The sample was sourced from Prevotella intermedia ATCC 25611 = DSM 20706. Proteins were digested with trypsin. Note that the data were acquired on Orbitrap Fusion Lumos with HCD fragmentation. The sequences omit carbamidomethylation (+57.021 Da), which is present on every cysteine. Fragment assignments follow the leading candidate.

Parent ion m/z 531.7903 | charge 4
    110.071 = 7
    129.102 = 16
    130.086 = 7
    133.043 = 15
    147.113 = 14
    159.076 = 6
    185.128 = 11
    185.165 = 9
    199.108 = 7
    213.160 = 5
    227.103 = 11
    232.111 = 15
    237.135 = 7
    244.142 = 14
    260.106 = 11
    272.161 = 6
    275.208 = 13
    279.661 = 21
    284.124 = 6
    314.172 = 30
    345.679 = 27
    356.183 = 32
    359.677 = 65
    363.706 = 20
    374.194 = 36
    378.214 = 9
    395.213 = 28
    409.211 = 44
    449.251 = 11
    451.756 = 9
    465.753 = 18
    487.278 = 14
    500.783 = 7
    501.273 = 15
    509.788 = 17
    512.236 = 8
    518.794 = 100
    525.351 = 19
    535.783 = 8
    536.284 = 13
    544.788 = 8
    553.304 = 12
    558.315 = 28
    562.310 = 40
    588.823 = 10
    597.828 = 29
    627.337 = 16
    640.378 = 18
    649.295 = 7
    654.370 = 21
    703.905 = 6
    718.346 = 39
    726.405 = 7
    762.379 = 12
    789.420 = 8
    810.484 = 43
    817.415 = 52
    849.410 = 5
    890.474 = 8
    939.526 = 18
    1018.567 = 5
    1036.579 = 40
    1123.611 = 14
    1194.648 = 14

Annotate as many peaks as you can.
147.113 y1 | 275.208 y2 | 525.351 y4 | 640.378 y5 | 810.484 y7 | 939.526 y8 | 1036.579 y9 | 518.794 y9++ | 1123.611 y10 | 562.310 y10++ | 1194.648 y11 | 597.828 y11++ | 654.370 y12++ | 703.905 y13++ | 237.135 b2 | 374.194 b3 | 487.278 b4 | 244.142 b4++ | 558.315 b5 | 279.661 b5++ | 718.346 b6 | 359.677 b6++ | 817.415 b7 | 409.211 b7++ | 465.753 b8++ | 501.273 b9++ | 544.788 b10++ | 129.102 y1-H2O | 130.086 y1-NH3 | 1018.567 y9-H2O | 509.788 y9-H2O++ | 553.304 y10-H2O++ | 588.823 y11-H2O++ | 356.183 b3-H2O | 535.783 b10-H2O++ | 789.420 a7 | 159.076 int AS | 185.128 int IA | 185.165 int VI-CO | 199.108 int PE-CO | 213.160 int VI | 227.103 int PE | 232.111 int CV-CO | 260.106 int CV | 272.161 int IAS | 284.124 int PEG | 512.236 int PEGID | 649.295 int PEGIDH | 110.071 imm. H | 133.043 imm. C(cam)

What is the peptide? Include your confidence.
HVHIACVIASPEGIDHIKK
P(correct): 99%
Also possible: none

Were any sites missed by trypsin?
1: after K18.